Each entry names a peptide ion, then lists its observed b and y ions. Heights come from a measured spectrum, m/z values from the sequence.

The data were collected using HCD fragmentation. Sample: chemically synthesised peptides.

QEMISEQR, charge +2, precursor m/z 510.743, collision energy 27
175.119	30	y1
258.108	130	b2
303.178	140	y2
316.672	30	y5 2+
382.192	40	y6 2+
389.149	60	b3
432.220	100	y3
502.233	879	b4
519.252	999	y4
632.336	310	y5
763.377	370	y6
892.419	50	y7

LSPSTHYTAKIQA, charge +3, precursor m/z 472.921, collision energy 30
201.123	539	b2
218.114	190	y2
298.176	100	b3
331.198	60	y3
466.253	180	y8 2+
516.777	160	y9 2+
530.330	100	y5
560.293	300	y10 2+
600.325	90	b11 2+
608.820	999	y11 2+
631.377	170	y6
652.336	330	y12 2+
794.441	120	y7
931.500	70	y8

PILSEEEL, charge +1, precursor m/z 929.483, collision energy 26
211.144	280	b2
324.228	160	b3
606.262	200	y5
669.345	410	b6
719.346	60	y6
798.388	999	b7